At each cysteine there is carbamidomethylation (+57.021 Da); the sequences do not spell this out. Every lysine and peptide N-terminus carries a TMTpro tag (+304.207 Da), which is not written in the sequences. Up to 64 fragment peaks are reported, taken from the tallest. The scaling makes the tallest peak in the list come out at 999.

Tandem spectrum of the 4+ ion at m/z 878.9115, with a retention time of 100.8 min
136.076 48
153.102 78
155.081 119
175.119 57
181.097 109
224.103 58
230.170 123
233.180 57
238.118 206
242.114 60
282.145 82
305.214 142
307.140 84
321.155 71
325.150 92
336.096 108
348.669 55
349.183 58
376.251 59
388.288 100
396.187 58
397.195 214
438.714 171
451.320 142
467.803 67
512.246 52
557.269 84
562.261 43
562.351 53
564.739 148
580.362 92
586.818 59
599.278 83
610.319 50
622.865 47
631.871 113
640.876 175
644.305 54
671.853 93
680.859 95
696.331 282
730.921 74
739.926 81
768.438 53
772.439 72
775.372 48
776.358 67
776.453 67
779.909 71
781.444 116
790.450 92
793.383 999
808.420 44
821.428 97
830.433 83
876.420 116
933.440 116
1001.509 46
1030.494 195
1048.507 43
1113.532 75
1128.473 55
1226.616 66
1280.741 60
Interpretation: AGKS(ph)GTSTPTT(ph)PGSTAITPGT(ph)PPSYSSR (toss-up, 40%) / AGKSGTST(ph)PTT(ph)PGSTAITPGT(ph)PPSYSSR (long shot, 25%) / AGKS(ph)GTSTPT(ph)TPGSTAITPGT(ph)PPSYSSR (long shot, 10%) / AGKSGTS(ph)TPTT(ph)PGSTAITPGT(ph)PPSYSSR (long shot, 5%)
The peaks do not settle the modification site.
Protein match: Microtubule-associated protein 2 (MAP2, P11137); Residues: 1585-1612; Protein's organism: Homo sapiens; Precursor neutral mass: 3511.617 Da
Explained peaks for the leading candidate: immonium Y at 136.076 | int(PG) at 155.081 | y1 at 175.119 | int(PGS-H2O) at 224.103 | int(PGS) at 242.114 | int(PPS) at 282.145 | cleaved tag at 305.214 | int(T(ph)PG) at 336.096 | y6++ at 348.669 | y3 at 349.183 | b1 at 376.251 | y7++ at 397.195 | y8-H3PO4++ at 438.714 | b4-H3PO4++ at 467.803 | y4 at 512.246 | y10++ at 564.739 | b6-H2O++ at 586.818 | y5 at 599.278 | b8-H3PO4++ at 640.876 | b8-H2O++ at 680.859 | y6 at 696.331 | b10-H3PO4++ at 739.926 | y7-H2O at 775.372 | y7-NH3 at 776.358 | b10-H2O++ at 779.909 | y7 at 793.383 | b11-H3PO4++ at 830.433 | y8-H3PO4 at 876.420 | y9-H3PO4 at 933.440 | b15-H3PO4++ at 1001.509 | y10-H3PO4 at 1030.494 | y10 at 1128.473 | b8-H3PO4 at 1280.741

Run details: The sample is from Homo sapiens. The sample: material: cortical organoids. Digestion enzyme: trypsin. The instrument was Orbitrap Fusion Lumos, and the fragmentation method was HCD.